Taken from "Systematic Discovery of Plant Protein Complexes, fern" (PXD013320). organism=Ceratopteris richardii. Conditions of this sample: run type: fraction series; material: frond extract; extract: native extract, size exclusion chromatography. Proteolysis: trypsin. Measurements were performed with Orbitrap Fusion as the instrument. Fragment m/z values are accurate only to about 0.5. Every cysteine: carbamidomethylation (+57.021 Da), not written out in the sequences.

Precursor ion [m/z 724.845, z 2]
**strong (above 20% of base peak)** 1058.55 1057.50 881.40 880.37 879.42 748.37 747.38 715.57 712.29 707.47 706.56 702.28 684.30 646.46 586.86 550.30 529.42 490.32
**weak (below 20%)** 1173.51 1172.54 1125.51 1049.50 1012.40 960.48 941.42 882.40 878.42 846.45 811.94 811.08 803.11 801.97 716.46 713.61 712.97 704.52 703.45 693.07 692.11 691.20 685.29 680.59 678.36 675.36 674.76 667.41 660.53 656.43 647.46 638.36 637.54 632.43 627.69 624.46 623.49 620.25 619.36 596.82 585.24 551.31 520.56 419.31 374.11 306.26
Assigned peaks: 306.26 y2, 419.31 y3, 490.32 y4, 619.36 y5, 747.38 y6, 846.45 y7, 960.48 y8, 1057.50 y9, 529.42 y9++, 1172.54 y10, 586.86 y10++, 660.53 y11++, 702.28 b6, 374.11 b3-H2O, 585.24 b5-H2O, 684.30 b6-H2O, 941.42 b8-H2O, 1012.40 b9-H2O, 1125.51 b10-H2O, 715.57 prec-H2O++, 620.25 y5 iso1, 748.37 y6 iso1, 1058.55 y9 iso1, 1173.51 y10 iso1
Likeliest peptide: EFDPNVQEAIMR - confident
Mods: none
Monoisotopic mass: 1447.6766 Da
Explained intensity: 51%
Bond coverage: 10 of 11
Protein match: GrpE protein homolog (KP509_14G065300, A0A8T2TDV4)
Position in protein: 245-256
Species: Ceratopteris richardii